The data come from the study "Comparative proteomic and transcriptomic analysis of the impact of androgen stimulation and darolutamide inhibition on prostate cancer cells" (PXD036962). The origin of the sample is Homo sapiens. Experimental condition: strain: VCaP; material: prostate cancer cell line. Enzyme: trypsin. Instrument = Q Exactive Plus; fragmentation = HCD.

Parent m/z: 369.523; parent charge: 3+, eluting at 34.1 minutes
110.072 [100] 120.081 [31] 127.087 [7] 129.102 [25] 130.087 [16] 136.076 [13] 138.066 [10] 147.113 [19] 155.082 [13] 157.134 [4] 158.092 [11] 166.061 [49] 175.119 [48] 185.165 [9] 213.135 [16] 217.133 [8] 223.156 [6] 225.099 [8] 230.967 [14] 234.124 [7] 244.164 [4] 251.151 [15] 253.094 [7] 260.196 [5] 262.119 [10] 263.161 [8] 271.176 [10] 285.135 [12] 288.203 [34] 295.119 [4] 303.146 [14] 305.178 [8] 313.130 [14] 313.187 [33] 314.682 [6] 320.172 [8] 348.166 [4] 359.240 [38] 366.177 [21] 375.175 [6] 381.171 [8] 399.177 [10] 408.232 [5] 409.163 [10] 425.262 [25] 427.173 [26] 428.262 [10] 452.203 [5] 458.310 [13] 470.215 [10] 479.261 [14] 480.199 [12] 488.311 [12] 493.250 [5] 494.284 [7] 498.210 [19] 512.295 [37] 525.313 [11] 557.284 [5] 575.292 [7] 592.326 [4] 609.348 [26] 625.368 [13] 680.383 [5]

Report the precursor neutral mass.
M = (m/z − 1.00728) × 3 = 1105.547 Da.

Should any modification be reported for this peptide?
Yes, it bears formylation on the N-terminus.

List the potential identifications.
1. [+27.9949]-HFNAPSHIR (prob. 0.90)

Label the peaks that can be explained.
- H immonium, 110.072
- b1, 166.061
- y1, 175.119
- y4, 512.295
- y2, 288.203
- F immonium, 120.081
- b3, 427.173
- y5, 609.348
- y3, 425.262
- b4, 498.210
- y3^2, 213.135
- int HI, 251.151
- b2, 313.130
- a2, 285.135
- b4-H2O, 480.199
- y1-NH3, 158.092
- b3-H2O, 409.163
- int FN, 262.119
- a4, 470.215
- a3, 399.177
- a1, 138.066
- y2-NH3, 271.176
- y5^2, 305.178
- int SH, 225.099
- int FN-CO, 234.124
- y4-H2O, 494.284
- int HI-CO, 223.156
- y6, 680.383
- y3-NH3, 408.232
- b2-H2O, 295.119
- y5-NH3, 592.326

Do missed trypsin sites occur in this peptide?
Count: 0.